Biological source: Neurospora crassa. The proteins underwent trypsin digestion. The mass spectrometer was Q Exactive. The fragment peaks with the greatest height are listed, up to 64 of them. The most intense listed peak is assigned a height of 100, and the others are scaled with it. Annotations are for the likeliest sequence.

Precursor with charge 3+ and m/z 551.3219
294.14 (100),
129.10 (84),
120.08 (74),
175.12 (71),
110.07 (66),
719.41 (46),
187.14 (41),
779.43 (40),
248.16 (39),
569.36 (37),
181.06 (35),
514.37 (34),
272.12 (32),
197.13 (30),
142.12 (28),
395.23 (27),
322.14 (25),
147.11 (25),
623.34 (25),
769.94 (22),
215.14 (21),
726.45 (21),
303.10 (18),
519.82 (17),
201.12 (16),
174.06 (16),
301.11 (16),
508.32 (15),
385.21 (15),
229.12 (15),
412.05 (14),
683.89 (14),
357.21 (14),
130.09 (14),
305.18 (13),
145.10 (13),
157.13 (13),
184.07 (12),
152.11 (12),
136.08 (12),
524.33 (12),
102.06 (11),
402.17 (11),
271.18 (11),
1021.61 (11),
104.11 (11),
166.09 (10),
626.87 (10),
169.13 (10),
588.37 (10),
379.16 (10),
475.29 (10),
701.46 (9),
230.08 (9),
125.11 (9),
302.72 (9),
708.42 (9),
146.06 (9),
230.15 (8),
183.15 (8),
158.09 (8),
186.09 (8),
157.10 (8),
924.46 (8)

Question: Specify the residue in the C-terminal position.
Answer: Arginine, symbol R.

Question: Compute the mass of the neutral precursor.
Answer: 1650.944 Da [(m/z − 1.00728) × 3].

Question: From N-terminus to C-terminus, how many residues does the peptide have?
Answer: Length: 15 residues.

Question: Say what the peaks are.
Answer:
175.12: y1
514.37: y4
726.45: y6
519.82: y9++
569.36: y10++
626.87: y11++
683.89: y12++
719.41: y13++
769.94: y14++
215.14: b2
158.09: y1-NH3
271.18: y2-NH3
1021.61: y9-NH3
197.13: b2-H2O
187.14: a2
301.11: int. AND

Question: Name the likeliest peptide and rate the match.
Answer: LTANDVVGRPDLLLR, 99%

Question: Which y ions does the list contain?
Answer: y1, y4, y6, y9, y10, y11, y12, y13 and y14.